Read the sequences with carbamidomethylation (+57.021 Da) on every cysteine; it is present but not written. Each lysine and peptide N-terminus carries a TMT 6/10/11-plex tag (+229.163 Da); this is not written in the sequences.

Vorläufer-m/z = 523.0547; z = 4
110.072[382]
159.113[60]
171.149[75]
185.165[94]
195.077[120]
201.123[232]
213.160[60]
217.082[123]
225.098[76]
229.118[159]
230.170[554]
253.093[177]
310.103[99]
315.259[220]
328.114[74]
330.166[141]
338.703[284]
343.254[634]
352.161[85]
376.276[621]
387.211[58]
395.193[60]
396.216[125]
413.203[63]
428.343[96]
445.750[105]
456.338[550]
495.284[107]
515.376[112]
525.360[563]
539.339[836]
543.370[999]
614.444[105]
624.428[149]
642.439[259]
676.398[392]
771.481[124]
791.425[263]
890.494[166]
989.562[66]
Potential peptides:
1) LISVETDIVVDHYK | 99%
Mods: only the fixed ones
Formula: C90[13C]8H159N19[15N]2O28
Theoretical neutral mass: 2088.1873 Da
Explained intensity: 94%
Backbone bonds with an ion: 11 of 13
Protein's organism: Homo sapiens
Neutral mass: 2088.190 Da
Assignments:
Imm-H	110.07
internal-IV-CO	185.17
internal-IS	201.12
internal-IV	213.16
internal-TD	217.08
internal-DH-CO	225.10
internal-VE	229.12
cleaved tag	230.17
internal-DH	253.09
a1	315.26
internal-VET	330.17
y3^2+	338.70
b1	343.25
internal-VDH	352.16
y1	376.28
y4-H2O^2+	387.21
y4^2+	396.22
a2	428.34
y5^2+	445.75
b2	456.34
y6^2+	495.28
a3	515.38
b3-H2O	525.36
y2	539.34
b3	543.37
a4	614.44
b4-H2O	624.43
b4	642.44
y3	676.40
b5	771.48
y4	791.43
y5	890.49
y6	989.56

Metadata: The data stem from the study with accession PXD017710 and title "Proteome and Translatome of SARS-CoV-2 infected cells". Sample origin: Homo sapiens. Recorded for this sample: run type: fraction series; material: cells; fraction: 4. Protein digestion was performed with trypsin. Acquisition: HCD on Q Exactive HF.